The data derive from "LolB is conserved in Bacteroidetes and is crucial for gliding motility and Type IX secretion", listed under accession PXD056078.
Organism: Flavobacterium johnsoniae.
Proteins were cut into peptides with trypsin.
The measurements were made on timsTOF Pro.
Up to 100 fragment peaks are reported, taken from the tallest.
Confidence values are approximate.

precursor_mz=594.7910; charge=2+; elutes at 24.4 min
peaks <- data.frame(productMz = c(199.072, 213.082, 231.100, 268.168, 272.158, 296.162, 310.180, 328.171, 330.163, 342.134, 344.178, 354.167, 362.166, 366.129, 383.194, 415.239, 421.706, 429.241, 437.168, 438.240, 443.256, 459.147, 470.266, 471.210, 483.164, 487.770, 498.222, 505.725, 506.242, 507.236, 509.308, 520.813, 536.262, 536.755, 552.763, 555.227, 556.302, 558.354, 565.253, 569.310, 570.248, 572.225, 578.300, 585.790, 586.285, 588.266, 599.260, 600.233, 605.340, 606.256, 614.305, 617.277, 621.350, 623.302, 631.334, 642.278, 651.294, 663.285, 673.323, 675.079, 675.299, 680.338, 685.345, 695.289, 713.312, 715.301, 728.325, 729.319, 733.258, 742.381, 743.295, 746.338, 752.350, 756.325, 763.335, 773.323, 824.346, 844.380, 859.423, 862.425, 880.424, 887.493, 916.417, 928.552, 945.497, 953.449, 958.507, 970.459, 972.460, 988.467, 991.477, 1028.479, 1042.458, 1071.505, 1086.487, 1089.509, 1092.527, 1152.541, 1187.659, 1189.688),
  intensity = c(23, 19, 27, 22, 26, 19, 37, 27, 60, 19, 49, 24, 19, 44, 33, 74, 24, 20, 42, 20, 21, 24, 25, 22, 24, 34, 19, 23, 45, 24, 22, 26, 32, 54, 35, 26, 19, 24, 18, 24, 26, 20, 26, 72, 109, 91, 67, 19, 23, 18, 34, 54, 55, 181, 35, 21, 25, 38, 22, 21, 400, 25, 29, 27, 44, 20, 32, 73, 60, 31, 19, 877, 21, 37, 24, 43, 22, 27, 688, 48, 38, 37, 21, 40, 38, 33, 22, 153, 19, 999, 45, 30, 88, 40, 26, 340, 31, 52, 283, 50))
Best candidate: VTELASDYYK
Certainty: 99%
Chemical formula: C54H81N11O19
Calculated mass: 1187.5710 Da
Mass error: -3.0 ppm
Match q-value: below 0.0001
Source protein: Cytochrome c peroxidase (SAMN05444388_102589, A0A1M6WM85)
Residues: 254-263
Labelled peaks:
988.467 y8+
746.338 y6+
859.423 y7+
675.299 y5+
1089.509 y9+
970.459 y8-H2O+
586.285 parent-NH3++
588.266 y4+
1042.458 b9+
729.319 y6-NH3+
585.790 parent-H2O++
330.163 b3+
536.755 y9-NH3++
366.129 internal SDY
437.168 internal ASDY
1071.505 y9-H2O+
310.180 y2+
728.325 y6-H2O+
536.262 y9-H2O++
231.100 internal TE
570.248 y4-H2O+
421.706 y7-NH3++
443.256 b4+